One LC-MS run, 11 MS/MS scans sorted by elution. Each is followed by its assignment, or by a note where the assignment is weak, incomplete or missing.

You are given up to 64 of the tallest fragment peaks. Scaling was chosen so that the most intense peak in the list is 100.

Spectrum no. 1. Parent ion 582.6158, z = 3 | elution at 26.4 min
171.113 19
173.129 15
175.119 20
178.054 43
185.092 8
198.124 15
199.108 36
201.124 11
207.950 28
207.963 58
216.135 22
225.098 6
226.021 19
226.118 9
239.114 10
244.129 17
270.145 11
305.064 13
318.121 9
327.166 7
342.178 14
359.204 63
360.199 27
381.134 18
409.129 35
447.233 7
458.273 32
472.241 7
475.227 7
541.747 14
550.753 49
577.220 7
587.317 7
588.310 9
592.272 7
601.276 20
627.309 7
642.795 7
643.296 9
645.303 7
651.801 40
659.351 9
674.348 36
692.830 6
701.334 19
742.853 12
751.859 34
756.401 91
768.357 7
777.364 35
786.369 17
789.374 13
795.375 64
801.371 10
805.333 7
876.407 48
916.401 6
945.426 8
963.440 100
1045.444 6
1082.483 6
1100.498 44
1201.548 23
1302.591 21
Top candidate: [Carbamidomethyl]-VSTVTTHSSDSEVPSR (80%)
Fragment annotation: int TV-28 = 173.129 | y1 = 175.119 | int PS = 185.092 | int TV = 201.124 | a2 = 216.135 | int HS = 225.098 | b2-18 = 226.118 | int TH = 239.114 | b2 = 244.129 | b3-18 = 327.166 | y3-17 = 342.178 | y3 = 359.204 | y4 = 458.273 | y10-18(2+) = 541.747 | y10(2+) = 550.753 | y5 = 587.317 | y11-18(2+) = 592.272 | y11(2+) = 601.276 | y12-18(2+) = 642.795 | y12-18(2+) 13C = 643.296 | y12(2+) = 651.801 | y6 = 674.348 | y13(2+) = 701.334 | b14(2+) = 742.853 | y14(2+) = 751.859 | b15-18(2+) = 777.364 | b15(2+) = 786.369 | y7 = 789.374 | y15(2+) = 795.375 | y8 = 876.407 | y9-18 = 945.426 | y9 = 963.440 | y10-18 = 1082.483 | y10 = 1100.498 | y11 = 1201.548 | y12 = 1302.591

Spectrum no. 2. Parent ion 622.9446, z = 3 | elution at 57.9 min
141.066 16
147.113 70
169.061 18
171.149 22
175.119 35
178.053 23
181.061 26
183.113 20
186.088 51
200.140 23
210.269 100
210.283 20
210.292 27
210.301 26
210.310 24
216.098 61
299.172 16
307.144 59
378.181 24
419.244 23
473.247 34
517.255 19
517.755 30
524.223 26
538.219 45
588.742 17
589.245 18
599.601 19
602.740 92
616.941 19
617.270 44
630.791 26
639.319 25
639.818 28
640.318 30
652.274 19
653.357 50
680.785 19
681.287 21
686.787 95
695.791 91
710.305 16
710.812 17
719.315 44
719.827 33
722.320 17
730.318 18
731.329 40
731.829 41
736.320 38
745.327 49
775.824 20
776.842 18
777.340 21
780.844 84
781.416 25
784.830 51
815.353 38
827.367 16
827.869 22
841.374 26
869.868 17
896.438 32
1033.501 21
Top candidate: ANLMHNLGGEEVSVAC[Carbamidomethyl]K with a calcium ion in place of two protons (+37.947 Da) (unlocalised) (90%)
Taxon: Mus musculus
Fragment annotation: y1 = 147.113 | b2-17 = 169.061 | b2 = 186.088 | b3 = 299.172 | y2 = 307.144 | y3 = 378.181 | b10(2+) = 538.219 | b11(2+) = 602.740 | prec-18(3+) = 616.941 | prec-17(3+) = 617.270 | b12(2+) = 652.274 | b13-18(2+) = 686.787 | b13(2+) = 695.791 | y13-18(2+) = 710.305 | y13-18(2+) 13C = 710.812 | y13(2+) = 719.315 | b14-18(2+) = 736.320 | b14(2+) = 745.327 | y14-18(2+) = 775.824 | b15(2+) = 780.844 | y14(2+) = 784.830 | y15(2+) = 841.374

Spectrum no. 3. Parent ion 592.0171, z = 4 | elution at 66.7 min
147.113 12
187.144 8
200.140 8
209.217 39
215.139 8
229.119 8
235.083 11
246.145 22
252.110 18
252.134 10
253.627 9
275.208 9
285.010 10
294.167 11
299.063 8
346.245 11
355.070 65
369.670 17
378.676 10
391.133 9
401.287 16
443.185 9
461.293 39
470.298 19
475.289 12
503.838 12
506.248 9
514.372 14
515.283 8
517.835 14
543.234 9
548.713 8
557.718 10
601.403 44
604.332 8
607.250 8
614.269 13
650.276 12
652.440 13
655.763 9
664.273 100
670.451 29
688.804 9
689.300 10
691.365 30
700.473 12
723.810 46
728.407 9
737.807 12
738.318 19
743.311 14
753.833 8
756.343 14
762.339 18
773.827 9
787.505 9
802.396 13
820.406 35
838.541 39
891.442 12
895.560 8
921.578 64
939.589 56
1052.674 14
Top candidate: not identified

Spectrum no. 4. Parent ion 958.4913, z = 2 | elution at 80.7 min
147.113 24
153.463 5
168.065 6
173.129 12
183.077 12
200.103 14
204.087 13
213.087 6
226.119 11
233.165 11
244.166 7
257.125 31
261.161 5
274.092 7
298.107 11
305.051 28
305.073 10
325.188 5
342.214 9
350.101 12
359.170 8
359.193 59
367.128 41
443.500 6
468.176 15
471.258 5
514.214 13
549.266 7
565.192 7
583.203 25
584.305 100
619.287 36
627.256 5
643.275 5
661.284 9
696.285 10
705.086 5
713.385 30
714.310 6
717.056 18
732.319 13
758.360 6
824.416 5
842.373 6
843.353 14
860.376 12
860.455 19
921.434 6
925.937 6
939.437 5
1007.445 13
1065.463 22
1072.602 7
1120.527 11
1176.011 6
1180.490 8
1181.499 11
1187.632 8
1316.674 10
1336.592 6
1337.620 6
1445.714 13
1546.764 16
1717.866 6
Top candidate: no reliable match

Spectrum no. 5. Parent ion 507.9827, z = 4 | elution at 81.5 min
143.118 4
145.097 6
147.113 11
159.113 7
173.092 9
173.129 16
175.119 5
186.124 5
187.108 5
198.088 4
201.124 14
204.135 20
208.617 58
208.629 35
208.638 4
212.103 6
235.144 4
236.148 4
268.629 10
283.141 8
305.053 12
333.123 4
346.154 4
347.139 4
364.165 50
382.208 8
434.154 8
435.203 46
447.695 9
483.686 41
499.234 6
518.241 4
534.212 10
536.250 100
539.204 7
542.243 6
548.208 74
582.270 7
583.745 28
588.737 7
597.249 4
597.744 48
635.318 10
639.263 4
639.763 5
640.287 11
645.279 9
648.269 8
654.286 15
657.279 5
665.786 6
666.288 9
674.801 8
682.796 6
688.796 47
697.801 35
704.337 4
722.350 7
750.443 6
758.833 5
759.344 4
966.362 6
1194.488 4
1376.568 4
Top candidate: VPNAMSVNDEVLSVTAC[Carbamidomethyl]GK and a calcium ion in place of two protons (+37.947 Da), position not fixed by the fragments (90%)
Taxon: Mus musculus
Fragment annotation: y1 = 147.113 | y2-18 = 186.124 | y2-17 = 187.108 | y2 = 204.135 | y5(2+) = 268.629 | int PNA = 283.141 | int TAC[Carbamidomethyl] = 333.123 | y3-18 = 346.154 | y3-17 = 347.139 | y3 = 364.165 | b4 = 382.208 | y4 = 435.203 | y5-18 = 518.241 | y5 = 536.250 | b6-18 = 582.270 | y6 = 635.318 | y12-17(2+) = 657.279 | y12(2+) = 665.786 | y12(2+) 13C = 666.288 | y7-18 = 704.337 | y7 = 722.350 | y14(2+) = 758.833 | b9 = 966.362 | b11 = 1194.488 | b13-18 = 1376.568

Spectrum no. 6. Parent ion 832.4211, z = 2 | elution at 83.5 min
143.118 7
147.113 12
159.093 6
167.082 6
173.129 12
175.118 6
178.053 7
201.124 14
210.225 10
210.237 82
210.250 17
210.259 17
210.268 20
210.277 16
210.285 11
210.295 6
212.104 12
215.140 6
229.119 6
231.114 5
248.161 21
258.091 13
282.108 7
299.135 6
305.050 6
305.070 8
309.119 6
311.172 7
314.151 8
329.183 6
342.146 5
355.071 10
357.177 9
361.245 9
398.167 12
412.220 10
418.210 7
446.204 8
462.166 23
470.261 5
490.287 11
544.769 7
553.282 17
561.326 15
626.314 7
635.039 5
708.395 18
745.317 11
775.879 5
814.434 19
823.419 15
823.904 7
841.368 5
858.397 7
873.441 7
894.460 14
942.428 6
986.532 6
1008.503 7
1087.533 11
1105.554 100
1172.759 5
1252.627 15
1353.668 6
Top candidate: LSQT[Dehydrated]FPNADFAEITK (85%)
Formula: C76H114N18O24 | Taxon: Mus musculus
Fragment annotation: y1 = 147.113 | a2 = 173.129 | b2 = 201.124 | int QT[Dehydrated] = 212.104 | int IT = 215.140 | int T[Dehydrated]F = 231.114 | y2 = 248.161 | int SQT[Dehydrated] = 299.135 | b3-18 = 311.172 | b3 = 329.183 | y3 = 361.245 | int PNAD = 398.167 | b4 = 412.220 | int SQT[Dehydrated]F = 446.204 | y4 = 490.287 | y10-17(2+) = 544.769 | y10(2+) = 553.282 | y5 = 561.326 | y6 = 708.395 | y14(2+) = 775.879 | y7 = 823.419 | prec-17(2+) = 823.904 | y8 = 894.460 | y9 = 1008.503 | y10 = 1105.554 | y11 = 1252.627

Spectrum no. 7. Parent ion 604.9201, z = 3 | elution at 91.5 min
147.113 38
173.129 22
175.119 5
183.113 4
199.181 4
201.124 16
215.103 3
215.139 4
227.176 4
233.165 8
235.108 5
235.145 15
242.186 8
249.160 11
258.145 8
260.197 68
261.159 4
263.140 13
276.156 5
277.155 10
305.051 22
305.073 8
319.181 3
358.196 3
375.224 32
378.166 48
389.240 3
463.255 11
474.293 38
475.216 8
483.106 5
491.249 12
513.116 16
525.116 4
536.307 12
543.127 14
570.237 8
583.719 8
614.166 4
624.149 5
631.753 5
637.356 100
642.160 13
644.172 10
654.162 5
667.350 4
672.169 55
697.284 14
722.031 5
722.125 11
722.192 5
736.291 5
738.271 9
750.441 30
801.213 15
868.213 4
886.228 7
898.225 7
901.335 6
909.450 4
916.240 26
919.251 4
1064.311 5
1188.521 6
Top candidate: LSSSDEEDFLYVDIK with an iron(III) ion in place of three protons (+52.911 Da); the site is not settled (90%)
Taxon: Mus musculus
Fragment annotation: y1 = 147.113 | a2 = 173.129 | b2-18 = 183.113 | b2 = 201.124 | int VD = 215.103 | int FL-28 = 233.165 | int YV-28 = 235.145 | y2-18 = 242.186 | int LY-28 = 249.160 | y2 = 260.197 | int FL = 261.159 | int YV = 263.140 | int LY = 277.155 | y5(2+) = 319.181 | y3-17 = 358.196 | y3 = 375.224 | int YVD = 378.166 | y4 = 474.293 | int LYVD = 491.249 | b5-18 = 525.116 | b5 = 543.127 | y5 = 637.356 | a6 = 644.172 | b6-18 = 654.162 | b6 = 672.169 | y6 = 750.441 | b7 = 801.213 | b8-18 = 898.225 | b8 = 916.240

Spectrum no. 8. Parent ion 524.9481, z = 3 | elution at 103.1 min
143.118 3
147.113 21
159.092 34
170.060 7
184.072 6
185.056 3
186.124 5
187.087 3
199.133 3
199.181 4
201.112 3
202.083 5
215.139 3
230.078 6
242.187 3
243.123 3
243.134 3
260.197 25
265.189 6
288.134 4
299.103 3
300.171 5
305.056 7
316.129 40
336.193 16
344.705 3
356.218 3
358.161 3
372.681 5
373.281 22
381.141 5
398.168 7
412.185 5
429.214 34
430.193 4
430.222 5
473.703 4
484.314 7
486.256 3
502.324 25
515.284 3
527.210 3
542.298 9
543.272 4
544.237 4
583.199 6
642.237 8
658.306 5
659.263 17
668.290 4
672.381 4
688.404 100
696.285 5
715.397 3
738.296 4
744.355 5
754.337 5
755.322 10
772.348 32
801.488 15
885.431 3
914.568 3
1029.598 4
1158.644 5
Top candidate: NN[Deamidated]GKEDLIWEILK (90%); N[Deamidated]NGKEDLIWEILK (5%)
Formula: C71H113N17O23 | Taxon: Mus musculus
Fragment annotation under the best match: y1 = 147.113 | immonium W = 159.092 | int GK = 186.124 | a2 = 202.083 | int EI-28 = 215.139 | b2 = 230.078 | y2-18 = 242.187 | int EI = 243.134 | y2 = 260.197 | int WE-28 = 288.134 | int IW = 300.171 | int WE = 316.129 | y5-17(2+) = 336.193 | y5(2+) = 344.705 | int EIL = 356.218 | int EDL = 358.161 | y3 = 373.281 | b4-17 = 398.168 | int IWE = 429.214 | int N[Deamidated]GKE = 430.193 | y4-18 = 484.314 | int KEDL = 486.256 | y4 = 502.324 | b5-17 = 527.210 | int LIWE = 542.298 | b5 = 544.237 | b6-17 = 642.237 | b6 = 659.263 | y11(2+) = 672.381 | y5 = 688.404 | a7 = 744.355 | b7-18 = 754.337 | b7-17 = 755.322 | b7 = 772.348 | y6 = 801.488 | b8 = 885.431 | y7 = 914.568 | y8 = 1029.598 | y9 = 1158.644

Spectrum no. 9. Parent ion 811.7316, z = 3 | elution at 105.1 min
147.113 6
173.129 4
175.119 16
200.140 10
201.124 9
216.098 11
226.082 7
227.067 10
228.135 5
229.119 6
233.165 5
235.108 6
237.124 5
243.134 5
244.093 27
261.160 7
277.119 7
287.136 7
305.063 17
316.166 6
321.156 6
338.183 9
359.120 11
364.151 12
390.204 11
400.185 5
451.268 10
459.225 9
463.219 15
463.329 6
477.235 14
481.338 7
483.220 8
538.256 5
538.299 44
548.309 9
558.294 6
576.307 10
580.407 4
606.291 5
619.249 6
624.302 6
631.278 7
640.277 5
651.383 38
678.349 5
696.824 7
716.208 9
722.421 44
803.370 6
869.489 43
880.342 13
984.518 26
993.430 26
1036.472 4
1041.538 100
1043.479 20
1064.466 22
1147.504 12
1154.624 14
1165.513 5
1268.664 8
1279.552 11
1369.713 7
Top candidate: DQS[Formyl]PASHEIATNLGDFAISLYR (85%)
Formula: C106H161N29O37
Fragment annotation: int IS-28 = 173.129 | y1 = 175.119 | int NL-28 = 200.140 | int IS = 201.124 | a2 = 216.098 | b2-18 = 226.082 | b2-17 = 227.067 | int NL = 228.135 | int EI = 243.134 | b2 = 244.093 | int ATN = 287.136 | y2-17 = 321.156 | y2 = 338.183 | b3 = 359.120 | int NLGD = 400.185 | y3 = 451.268 | y4 = 538.299 | b12-18(2+) = 631.278 | b12(2+) = 640.277 | y5 = 651.383 | b13(2+) = 696.824 | y6 = 722.421 | y7 = 869.489 | b8 = 880.342 | y8 = 984.518 | b9 = 993.430 | a10 = 1036.472 | y9 = 1041.538 | b10 = 1064.466 | b11-18 = 1147.504 | y10 = 1154.624 | b11 = 1165.513 | y11 = 1268.664 | b12 = 1279.552 | y12 = 1369.713

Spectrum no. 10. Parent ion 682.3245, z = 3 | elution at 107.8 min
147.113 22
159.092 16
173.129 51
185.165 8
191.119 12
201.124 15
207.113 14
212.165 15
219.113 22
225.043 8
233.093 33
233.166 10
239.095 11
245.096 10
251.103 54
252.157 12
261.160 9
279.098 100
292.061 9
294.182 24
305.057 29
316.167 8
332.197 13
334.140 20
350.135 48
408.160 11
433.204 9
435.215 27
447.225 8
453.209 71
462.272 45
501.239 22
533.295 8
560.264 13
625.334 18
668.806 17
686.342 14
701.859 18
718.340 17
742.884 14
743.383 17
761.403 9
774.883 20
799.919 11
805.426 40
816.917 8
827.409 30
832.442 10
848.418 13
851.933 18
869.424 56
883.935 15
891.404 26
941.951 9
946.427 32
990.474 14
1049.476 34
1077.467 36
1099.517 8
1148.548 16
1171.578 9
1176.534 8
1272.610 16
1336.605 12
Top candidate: unknown

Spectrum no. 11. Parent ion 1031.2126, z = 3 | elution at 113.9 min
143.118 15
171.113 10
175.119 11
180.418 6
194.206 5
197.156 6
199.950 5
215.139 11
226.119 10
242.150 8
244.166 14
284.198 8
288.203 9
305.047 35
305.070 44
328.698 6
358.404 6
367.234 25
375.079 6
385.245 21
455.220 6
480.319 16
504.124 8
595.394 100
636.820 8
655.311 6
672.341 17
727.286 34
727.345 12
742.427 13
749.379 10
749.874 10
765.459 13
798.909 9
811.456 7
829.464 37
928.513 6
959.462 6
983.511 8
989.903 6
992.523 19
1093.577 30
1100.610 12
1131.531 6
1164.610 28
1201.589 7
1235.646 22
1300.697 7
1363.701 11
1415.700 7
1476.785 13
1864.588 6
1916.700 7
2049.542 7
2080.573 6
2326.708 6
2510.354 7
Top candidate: AVLTIDETGTEAAAATVLQAATYSM[Oxidation]PPILR with an M+1 precursor (99%)
Formula: C135H224N34O46S | Taxon: Mus musculus
Fragment annotation: a2 = 143.118 | b2 = 171.113 | y1 = 175.119 | int LT = 215.139 | int LQ = 242.150 | b3 = 284.198 | y2 = 288.203 | b4-18 = 367.234 | b4 = 385.245 | b5-18 = 480.319 | y5 = 595.394 | y6 = 742.427 | y7-64 = 765.459 | y7-18 = 811.456 | y7 = 829.464 | b10-18 = 983.511 | y8 = 992.523 | y9 = 1093.577 | y10-64 = 1100.610 | y10 = 1164.610 | b12 = 1201.589 | y11 = 1235.646 | y12 = 1363.701 | y13 = 1476.785

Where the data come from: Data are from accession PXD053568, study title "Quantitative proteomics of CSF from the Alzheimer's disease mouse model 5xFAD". The sample under study is from Mus musculus. Sample conditions: material: cerebrospinal fluid. The digestion used trypsin. The measurements used Q Exactive HF as the mass spectrometer and HCD for fragmentation.